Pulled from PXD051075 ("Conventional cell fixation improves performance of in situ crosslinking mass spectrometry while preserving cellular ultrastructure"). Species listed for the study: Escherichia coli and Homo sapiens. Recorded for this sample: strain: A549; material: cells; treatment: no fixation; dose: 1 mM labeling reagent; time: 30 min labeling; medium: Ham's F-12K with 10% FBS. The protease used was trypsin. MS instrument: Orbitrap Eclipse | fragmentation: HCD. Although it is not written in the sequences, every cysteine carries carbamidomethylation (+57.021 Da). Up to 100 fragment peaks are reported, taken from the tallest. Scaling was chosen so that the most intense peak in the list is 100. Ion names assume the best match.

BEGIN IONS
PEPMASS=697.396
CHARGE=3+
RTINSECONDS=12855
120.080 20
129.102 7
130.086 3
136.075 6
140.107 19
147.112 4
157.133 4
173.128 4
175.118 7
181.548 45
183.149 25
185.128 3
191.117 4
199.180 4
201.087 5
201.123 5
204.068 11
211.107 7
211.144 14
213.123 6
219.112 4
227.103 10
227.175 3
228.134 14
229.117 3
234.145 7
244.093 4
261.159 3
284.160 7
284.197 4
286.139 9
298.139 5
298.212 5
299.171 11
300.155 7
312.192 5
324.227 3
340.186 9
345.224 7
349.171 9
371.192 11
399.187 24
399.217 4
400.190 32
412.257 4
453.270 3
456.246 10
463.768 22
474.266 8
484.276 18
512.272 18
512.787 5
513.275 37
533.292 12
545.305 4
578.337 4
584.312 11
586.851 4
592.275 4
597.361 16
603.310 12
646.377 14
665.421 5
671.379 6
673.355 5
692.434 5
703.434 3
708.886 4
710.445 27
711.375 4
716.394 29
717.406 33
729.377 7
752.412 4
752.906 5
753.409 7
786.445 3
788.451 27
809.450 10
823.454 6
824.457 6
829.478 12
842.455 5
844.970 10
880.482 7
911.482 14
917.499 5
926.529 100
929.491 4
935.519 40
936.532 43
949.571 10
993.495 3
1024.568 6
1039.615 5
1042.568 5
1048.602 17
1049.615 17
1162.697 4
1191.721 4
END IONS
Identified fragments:
- y8, 935.519
- y6, 717.406
- y7, 788.451
- imm. F, 120.080
- int. ALK[Propionyl]D, 484.276
- y9, 1048.602
- y5, 646.377
- b9-H2O, 911.482
- b2, 228.134
- y4, 533.292
- b3, 299.171
- y3, 349.171
- b7, 729.377
- y1-H2O, 129.102
- y2, 234.145
- b2-NH3, 211.107
- b10-H2O, 1024.568
- b8-H2O, 824.457
- b8, 842.455
- y8-H2O, 917.499
- b10, 1042.568
- b4, 412.257
- b9, 929.491
- y1, 147.112
- y1-NH3, 130.086
Ranking:
1. VQALTTDISLIFAALK[Propionyl]DSK | 90%
PTMs: propionylation on K16
Molecular formula: C95H160N22O30
Monoisotopic mass: 2089.1671 Da
Matched intensity: 27%
Bonds covered: 15 of 18
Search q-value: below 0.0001
Protein match: La-related protein 1 (LARP1, Q6PKG0)
Location: 447-465
Species: Homo sapiens